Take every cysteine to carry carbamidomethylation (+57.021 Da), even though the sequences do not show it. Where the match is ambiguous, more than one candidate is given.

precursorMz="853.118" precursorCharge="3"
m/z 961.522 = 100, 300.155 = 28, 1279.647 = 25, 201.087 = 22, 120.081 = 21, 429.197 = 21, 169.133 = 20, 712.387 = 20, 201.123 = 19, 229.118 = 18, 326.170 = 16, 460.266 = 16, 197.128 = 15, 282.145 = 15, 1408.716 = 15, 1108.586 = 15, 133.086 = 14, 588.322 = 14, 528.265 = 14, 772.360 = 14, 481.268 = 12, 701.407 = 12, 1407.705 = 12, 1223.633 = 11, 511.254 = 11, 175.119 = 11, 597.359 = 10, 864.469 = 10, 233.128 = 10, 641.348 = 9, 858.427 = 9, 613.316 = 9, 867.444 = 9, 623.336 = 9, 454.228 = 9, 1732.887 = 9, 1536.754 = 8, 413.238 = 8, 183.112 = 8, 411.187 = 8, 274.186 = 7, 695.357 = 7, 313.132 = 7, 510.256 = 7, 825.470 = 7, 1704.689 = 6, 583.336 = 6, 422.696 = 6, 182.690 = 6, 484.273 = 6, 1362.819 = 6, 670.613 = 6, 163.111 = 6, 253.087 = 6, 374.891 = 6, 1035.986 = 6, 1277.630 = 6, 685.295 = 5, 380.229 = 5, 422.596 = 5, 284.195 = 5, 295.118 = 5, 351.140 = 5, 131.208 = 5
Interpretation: EVAEVIALPVEQGNFPYLQWVR
Certainty: secure, 99%
Elemental formula: C120H181N29O33 | Theoretical neutral mass: 2556.3377 Da | Matched intensity: 74% | Bond coverage: 18 of 21 | Termini: one end was not made by the enzyme
Annotation:
- F immonium, 120.081
- internal PV-28, 169.133
- y1, 175.119
- internal PV, 197.128
- internal AE, 201.087
- a2, 201.123
- b2, 229.118
- y2, 274.186
- b3-18, 282.145
- internal VIA, 284.195
- b3, 300.155
- internal PVE, 326.170
- b4-18, 411.187
- internal AEVI, 413.238
- b4, 429.197
- internal PVEQ, 454.228
- y3, 460.266
- y7^2, 481.268
- b5-18, 510.256
- internal PVEQG, 511.254
- b5, 528.265
- y4, 588.322
- b6-18, 623.336
- b6, 641.348
- y5, 701.407
- b7, 712.387
- b8, 825.470
- y14-17^2, 858.427
- y6, 864.469
- y7, 961.522
- y8, 1108.586
- y10, 1279.647
- y11, 1407.705
- y11+i, 1408.716
- y12, 1536.754
- y14, 1732.887

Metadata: The sample was sourced from Homo sapiens. Conditions of this sample: strain: hTERT ipn02.3 2lambda Schwann cell line; material: cultured Schwann cells; genotype: NF2 knockout; clone: NF2 knockout clone 3; medium: DMEM with 10% fetal bovine serum; extract: multiplexed kinase inhibitor bead (MIB) enrichment. The sample was digested using trypsin. Fragment spectra were generated by HCD and measured on Q Exactive HF.